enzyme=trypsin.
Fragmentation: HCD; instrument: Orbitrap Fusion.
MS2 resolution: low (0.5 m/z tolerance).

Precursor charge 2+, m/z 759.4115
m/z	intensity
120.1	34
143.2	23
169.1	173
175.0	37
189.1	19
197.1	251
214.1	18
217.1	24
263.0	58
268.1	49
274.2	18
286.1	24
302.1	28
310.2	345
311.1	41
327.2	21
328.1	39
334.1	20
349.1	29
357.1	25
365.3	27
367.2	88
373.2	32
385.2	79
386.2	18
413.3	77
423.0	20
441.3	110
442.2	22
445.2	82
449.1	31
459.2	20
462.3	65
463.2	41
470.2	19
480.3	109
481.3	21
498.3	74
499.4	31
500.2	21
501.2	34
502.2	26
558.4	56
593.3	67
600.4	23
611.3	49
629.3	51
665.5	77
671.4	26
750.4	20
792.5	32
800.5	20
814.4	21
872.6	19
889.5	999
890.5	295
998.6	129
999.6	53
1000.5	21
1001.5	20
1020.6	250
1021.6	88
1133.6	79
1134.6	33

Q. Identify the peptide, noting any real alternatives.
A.
  STPVLMPYAGQVVR, probability 0.99

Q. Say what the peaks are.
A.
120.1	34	n/a
143.2	23	n/a
169.1	173	n/a
175.0	37	y1
189.1	19	b2
197.1	251	n/a
214.1	18	n/a
217.1	24	n/a
263.0	58	n/a
268.1	49	b3-H2O
274.2	18	y2
286.1	24	b3
302.1	28	n/a
310.2	345	n/a
311.1	41	n/a
327.2	21	n/a
328.1	39	n/a
334.1	20	n/a
349.1	29	n/a
357.1	25	n/a
365.3	27	n/a
367.2	88	b4-H2O
373.2	32	y3
385.2	79	b4
386.2	18	b4 isotope
413.3	77	n/a
423.0	20	n/a
441.3	110	n/a
442.2	22	n/a
445.2	82	y8++
449.1	31	n/a
459.2	20	n/a
462.3	65	n/a
463.2	41	n/a
470.2	19	n/a
480.3	109	b5-H2O
481.3	21	n/a
498.3	74	b5
499.4	31	b5 isotope
500.2	21	n/a
501.2	34	n/a
502.2	26	n/a
558.4	56	y5
593.3	67	n/a
600.4	23	n/a
611.3	49	n/a
629.3	51	n/a
665.5	77	y12++
671.4	26	n/a
750.4	20	precursor-H2O++
792.5	32	y7
800.5	20	n/a
814.4	21	n/a
872.6	19	n/a
889.5	999	y8
890.5	295	y8 isotope
998.6	129	n/a
999.6	53	n/a
1000.5	21	n/a
1001.5	20	n/a
1020.6	250	y9
1021.6	88	y9 isotope
1133.6	79	y10
1134.6	33	y10 isotope

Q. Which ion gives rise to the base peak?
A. You are looking at y8 at m/z 889.5, which corresponds to the last 8 residues (PYAGQVVR), charge 1+.

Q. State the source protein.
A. Secretion protein HlyD (NS258_16565, A0A147J566, Sphingomonas sanguinis), residues 98 to 111; number of other genes with the same peptide: 4.

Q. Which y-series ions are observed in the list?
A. y1, y2, y3, y5, y7, y8, y9, y10 and y12.